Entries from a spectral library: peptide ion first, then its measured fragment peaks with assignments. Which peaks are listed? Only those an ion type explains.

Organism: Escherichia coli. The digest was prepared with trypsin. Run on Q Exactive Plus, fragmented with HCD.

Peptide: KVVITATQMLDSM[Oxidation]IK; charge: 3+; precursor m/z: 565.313
> 129.102 100 (y(1)-H2O);
> 130.086 29 (y(1)-NH3);
> 147.113 50 (y(1));
> 260.196 25 (y(2));
> 327.239 21 (b(3));
> 348.225 28 (b(7)-H2O++);
> 412.257 8 (b(8)-H2O++);
> 440.324 17 (b(4));
> 478.273 9 (b(9)-NH3++);
> 482.238 9 (y(8)-H2O++);
> 494.265 21 (y(4));
> 541.376 22 (b(5));
> 545.292 19 (y(5)-CH4SO);
> 609.291 58 (y(5));
> 612.408 39 (b(6));
> 658.379 19 (y(6)-CH4SO);
> 695.446 24 (b(7)-H2O);
> 713.465 17 (b(7));
> 722.373 45 (y(6));
> 789.418 33 (y(7)-CH4SO);
> 841.512 31 (b(8));
> 853.411 62 (y(7));
> 964.449 9 (y(8)-NH3)
Confidence in the match: highly likely, 90%
Runners-up: KVVITATQM[Oxidation]LDSMIK - less likely, 5%